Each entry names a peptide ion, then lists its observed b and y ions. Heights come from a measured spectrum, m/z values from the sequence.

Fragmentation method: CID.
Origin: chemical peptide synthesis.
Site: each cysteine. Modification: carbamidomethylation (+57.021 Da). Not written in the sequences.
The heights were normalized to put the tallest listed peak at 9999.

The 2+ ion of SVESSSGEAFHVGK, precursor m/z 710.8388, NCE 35
204.134: 580 y2+
303.203: 2029 y3+
316.150: 1305 b3+
394.208: 435 y7++
403.182: 1160 b4+
422.719: 724 y8++
440.262: 5073 y4+
466.235: 870 y9++
490.214: 435 b5+
509.751: 1014 y10++
553.267: 3623 y11++
559.741: 1449 b11++
577.246: 1014 b6+
587.330: 4782 y5+
609.275: 9853 b12++
617.789: 9999 y12++
634.268: 435 b7+
637.786: 2029 b13++
658.367: 5219 y6+
667.323: 2319 y13++
763.310: 724 b8+
787.410: 2174 y7+
834.348: 1014 b9+
844.431: 8549 y8+
931.463: 9276 y9+
981.416: 2174 b10+
1018.495: 5795 y10+
1105.527: 7968 y11+
1118.475: 4057 b11+
1217.543: 7392 b12+
1234.570: 3913 y12+
1274.565: 2898 b13+

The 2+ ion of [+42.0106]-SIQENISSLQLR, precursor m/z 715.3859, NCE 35
243.134: 300 b2+
288.203: 2199 y2+
371.193: 1000 b3+
416.262: 4799 y3+
500.235: 1500 b4+
529.346: 2500 y4+
530.293: 700 y9++
594.323: 1400 y10++
614.278: 1400 b5+
616.378: 4799 y5+
650.865: 2199 y11++
703.410: 9999 y6+
727.362: 6601 b6+
814.394: 3300 b7+
816.494: 2500 y7+
901.426: 500 b8+
930.537: 2400 y8+
1014.510: 1400 b9+
1059.579: 1400 y9+
1142.569: 400 b10+
1187.638: 200 y10+
1255.653: 1400 b11+

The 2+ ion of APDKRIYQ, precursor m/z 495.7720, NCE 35
147.076: 200 y1+
169.097: 700 b2+
284.124: 1700 b3+
284.664: 300 b5++
310.140: 1700 y2+
341.206: 700 b6++
354.214: 2600 y5++
412.219: 3501 b4+
423.224: 3200 y3+
460.253: 9999 y7++
568.320: 800 b5+
579.325: 1500 y4+
681.404: 1700 b6+
707.420: 4099 y5+
822.447: 2700 y6+
844.468: 2400 b7+
919.500: 300 y7+

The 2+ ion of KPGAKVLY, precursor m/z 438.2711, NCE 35
182.081: 2300 y1+
226.155: 1200 b2+
283.176: 200 b3+
295.165: 1600 y2+
325.697: 1000 y6++
347.734: 5400 b7++
354.214: 1200 b4+
374.224: 6498 y7++
394.234: 200 y3+
482.309: 800 b5+
522.329: 200 y4+
581.377: 1200 b6+
593.366: 200 y5+
650.387: 1899 y6+
694.461: 3401 b7+
747.440: 9999 y7+

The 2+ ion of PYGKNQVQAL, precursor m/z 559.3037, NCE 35
203.139: 900 y2+
261.123: 2800 b2+
280.645: 100 b5++
318.145: 500 b3+
331.198: 1999 y3+
344.674: 1200 b6++
394.208: 400 b7++
400.735: 400 y7++
429.246: 1100 y8++
430.266: 1100 y4+
446.240: 1899 b4+
458.238: 6298 b8++
493.756: 9999 b9++
510.777: 2099 y9++
672.367: 800 y6+
688.341: 2099 b6+
787.410: 6899 b7+
800.462: 1000 y7+
857.484: 9799 y8+
915.468: 2300 b8+
986.505: 100 b9+
1020.547: 2400 y9+

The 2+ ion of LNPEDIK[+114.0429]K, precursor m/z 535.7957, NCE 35
228.134: 1700 b2+
389.251: 500 y2+
422.232: 9999 y6++
454.230: 200 b4+
479.254: 1100 y7++
502.335: 300 y3+
569.257: 100 b5+
617.362: 400 y4+
682.341: 100 b6+
746.404: 200 y5+
843.457: 6401 y6+
924.479: 300 b7+

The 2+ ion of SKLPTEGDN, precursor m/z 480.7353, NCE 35
216.134: 4699 b2+
248.088: 100 y2+
305.109: 500 y3+
329.218: 2800 b3+
414.709: 1400 b8++
426.271: 300 b4+
434.152: 600 y4+
437.219: 200 y8++
527.319: 600 b5+
535.199: 500 y5+
632.252: 5497 y6+
656.361: 1500 b6+
713.383: 200 b7+
745.336: 9999 y7+
828.410: 1500 b8+

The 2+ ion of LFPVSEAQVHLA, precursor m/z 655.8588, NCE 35
261.160: 200 b2+
340.198: 200 y3+
525.783: 9999 y10++
567.325: 300 y5+
599.317: 300 y11++
611.335: 300 b11++
638.362: 600 y6+
744.393: 200 b7+
767.405: 100 y7+
854.437: 600 y8+
953.505: 100 y9+
971.520: 200 b9+
1050.558: 1100 y10+

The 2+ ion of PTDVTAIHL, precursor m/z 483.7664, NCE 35
199.108: 2300 b2+
269.161: 3401 y2+
314.135: 2500 b3+
382.245: 900 y3+
413.203: 2500 b4+
418.219: 9999 b8++
435.240: 200 y8++
453.282: 1600 y4+
514.251: 600 b5+
554.330: 5000 y5+
585.288: 1500 b6+
653.398: 2099 y6+
698.372: 2099 b7+
768.425: 7597 y7+
835.431: 300 b8+
869.473: 2900 y8+

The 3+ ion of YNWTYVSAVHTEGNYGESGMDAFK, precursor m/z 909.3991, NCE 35
278.114: 515 b2+
365.218: 206 y3+
464.193: 412 b3+
565.241: 515 b4+
611.286: 309 y5+
638.269: 103 y12++
661.812: 103 b11++
668.307: 515 y6+
726.333: 309 b12++
728.304: 721 b5+
755.339: 1237 y7+
811.865: 619 b14++
821.844: 2578 y15++
827.372: 825 b6+
871.378: 1443 y16++
884.382: 1237 y8+
893.397: 1443 b15++
921.908: 206 b16++
941.403: 2578 y9+
950.413: 5463 y18++
985.441: 103 b8+
986.429: 515 b17++
999.947: 7011 y19++
1029.945: 206 b18++
1058.456: 206 b19++
1081.478: 7734 y20++
1084.510: 412 b9+
1104.467: 619 y10+
1123.976: 412 b20++
1132.002: 8349 y21++
1181.490: 309 b21++
1217.008: 928 b22++
1218.510: 206 y11+
1221.569: 103 b10+
1225.042: 9999 y22++
1275.531: 515 y12+
1282.063: 309 y23++
1290.542: 412 b23++
1322.616: 206 b11+
1404.574: 206 y13+
1451.659: 206 b12+
1505.621: 103 y14+
1508.680: 103 b13+

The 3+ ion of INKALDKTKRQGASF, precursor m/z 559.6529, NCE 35
166.086: 100 y1+
228.134: 600 b2+
253.118: 400 y2+
356.229: 300 b3+
392.240: 300 b7++
397.219: 200 y7++
427.266: 500 b4+
442.764: 200 b8++
447.743: 500 y8++
506.811: 300 b9++
509.235: 100 y5+
511.791: 5497 y9++
540.350: 300 b5+
569.304: 300 y10++
584.862: 200 b10++
625.846: 1500 y11++
655.377: 1700 b6+
661.365: 4899 y12++
665.337: 400 y6+
677.402: 300 b12++
712.920: 1500 b13++
725.412: 9999 y13++
756.436: 1700 b14++
782.434: 2300 y14++
783.472: 800 b7+
793.432: 300 y7+
894.479: 300 y8+
1022.574: 100 y9+

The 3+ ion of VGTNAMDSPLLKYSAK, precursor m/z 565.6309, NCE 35
258.145: 441 b3+
355.216: 1030 y6++
372.188: 294 b4+
443.225: 588 b5+
460.284: 1765 y8++
468.245: 588 y4+
503.800: 9999 y9++
561.314: 441 y10++
574.265: 147 b6+
596.340: 441 y5+
626.834: 9706 y11++
662.352: 4411 y12++
689.292: 735 b7+
709.424: 735 y6+
719.374: 4118 y13++
769.898: 2793 y14++
774.890: 294 b15++
776.324: 294 b8+
798.409: 8822 y15++
919.561: 294 y8+

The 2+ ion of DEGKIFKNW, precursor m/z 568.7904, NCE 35
205.097: 1500 y1+
215.600: 100 b4++
245.077: 1400 b2+
302.098: 2300 b3+
319.140: 2900 y2+
409.724: 700 b7++
418.245: 700 y6++
430.193: 2400 b4+
447.235: 9999 y3+
466.745: 2500 b8++
511.277: 7900 y8++
543.277: 3601 b5+
594.303: 3701 y4+
690.346: 3501 b6+
707.388: 5600 y5+
818.441: 4199 b7+
835.482: 500 y6+
892.504: 1999 y7+
932.484: 1500 b8+

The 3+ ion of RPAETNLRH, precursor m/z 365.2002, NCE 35
156.077: 4599 y1+
213.135: 2400 y3++
227.624: 300 b4++
254.161: 1300 b2+
270.156: 2099 y4++
278.148: 400 b5++
312.178: 4499 y2+
320.680: 5898 y5++
325.198: 1800 b3+
335.169: 300 b6++
385.201: 100 y6++
391.711: 300 b7++
420.720: 600 y7++
425.262: 3501 y3+
454.241: 5698 b4+
469.246: 1000 y8++
469.762: 9999 b8++
539.305: 2600 y4+
555.289: 1300 b5+
640.353: 700 y5+
669.331: 1000 b6+
782.416: 300 b7+